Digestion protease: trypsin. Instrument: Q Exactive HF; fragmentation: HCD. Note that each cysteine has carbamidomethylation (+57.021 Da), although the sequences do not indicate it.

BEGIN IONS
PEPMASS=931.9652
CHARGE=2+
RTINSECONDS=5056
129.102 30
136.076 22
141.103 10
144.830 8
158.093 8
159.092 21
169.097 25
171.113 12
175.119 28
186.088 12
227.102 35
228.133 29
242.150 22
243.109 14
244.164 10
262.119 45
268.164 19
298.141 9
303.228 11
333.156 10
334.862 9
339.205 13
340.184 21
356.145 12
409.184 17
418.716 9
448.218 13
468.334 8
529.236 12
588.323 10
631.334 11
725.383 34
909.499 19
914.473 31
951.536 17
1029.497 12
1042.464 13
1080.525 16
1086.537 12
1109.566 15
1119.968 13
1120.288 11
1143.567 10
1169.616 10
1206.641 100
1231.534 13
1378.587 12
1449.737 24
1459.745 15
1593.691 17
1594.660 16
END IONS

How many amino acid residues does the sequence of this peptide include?
Its length is 15 residues.

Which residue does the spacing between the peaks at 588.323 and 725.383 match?
A residue mass of 137.059, that of histidine (H), matches the observed gap of 137.060.

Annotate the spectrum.
m/z 175.119: y1 +R
m/z 588.323: y4 +NWI
m/z 725.383: y5 +H
m/z 909.499: y7 +AI
m/z 1109.566: y9 +AE
m/z 1206.641: y10 +P
m/z 1449.737: y12 +DQ
m/z 228.133: b2 +IN
m/z 529.236: b4 +WD
m/z 158.093: y1-NH3
m/z 298.141: PAE internal
m/z 159.092: imm. W

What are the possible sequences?
- INWDQPAEAIHNWIR | 0.99

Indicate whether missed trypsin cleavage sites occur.
Zero missed sites.

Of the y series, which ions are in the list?
y1, y4, y5, y7, y9, y10 and y12.